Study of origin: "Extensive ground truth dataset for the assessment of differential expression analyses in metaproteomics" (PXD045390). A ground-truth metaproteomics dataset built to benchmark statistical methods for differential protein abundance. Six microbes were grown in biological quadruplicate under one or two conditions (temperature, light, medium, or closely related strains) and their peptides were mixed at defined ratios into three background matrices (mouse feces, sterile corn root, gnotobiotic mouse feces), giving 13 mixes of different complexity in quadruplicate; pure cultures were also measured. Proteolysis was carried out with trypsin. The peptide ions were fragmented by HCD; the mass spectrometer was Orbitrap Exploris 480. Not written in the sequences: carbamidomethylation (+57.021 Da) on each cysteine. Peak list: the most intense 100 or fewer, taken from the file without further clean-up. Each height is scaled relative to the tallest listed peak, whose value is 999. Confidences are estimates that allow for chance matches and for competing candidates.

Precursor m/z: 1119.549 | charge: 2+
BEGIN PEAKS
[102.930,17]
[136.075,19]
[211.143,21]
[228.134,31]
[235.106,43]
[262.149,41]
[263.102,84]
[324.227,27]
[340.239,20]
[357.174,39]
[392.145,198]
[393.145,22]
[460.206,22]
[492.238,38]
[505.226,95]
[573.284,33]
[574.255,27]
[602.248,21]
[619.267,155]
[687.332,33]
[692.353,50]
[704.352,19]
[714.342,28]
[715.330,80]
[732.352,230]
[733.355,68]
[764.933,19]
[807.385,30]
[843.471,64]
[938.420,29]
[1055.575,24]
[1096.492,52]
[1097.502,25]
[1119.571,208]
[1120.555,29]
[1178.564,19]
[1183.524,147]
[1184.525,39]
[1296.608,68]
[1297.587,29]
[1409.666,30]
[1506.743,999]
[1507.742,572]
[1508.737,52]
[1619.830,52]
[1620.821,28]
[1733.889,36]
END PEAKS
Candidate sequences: {"DFELNIPIISSAMDTVTESR": "50%", "DFELNIPILSSAMDTVTESR": "50%"}
Precursor neutral mass: 2237.083 Da
Labelled peaks (top candidate):
m/z 262.149: y2
m/z 492.238: y4
m/z 692.353: y6
m/z 807.385: y7
m/z 938.420: y8
m/z 1096.492: y10
m/z 1183.524: y11
m/z 1296.608: y12
m/z 1506.743: y14
m/z 1619.830: y15
m/z 1733.889: y16
m/z 263.102: b2
m/z 392.145: b3
m/z 505.226: b4
m/z 619.267: b5
m/z 732.352: b6
m/z 1055.575: b9
m/z 602.248: b5-NH3
m/z 714.342: b6-H2O
m/z 715.330: b6-NH3
m/z 235.106: a2
m/z 211.143: int(IP)
m/z 228.134: int(LN)
m/z 324.227: int(IPI)
m/z 357.174: int(ELN)
m/z 393.145: b3 iso1
m/z 733.355: b6 iso1
m/z 1097.502: y10 iso1
m/z 1184.525: y11 iso1
m/z 1507.742: y14 iso1
m/z 1508.737: y14 iso2
m/z 1620.821: y15 iso1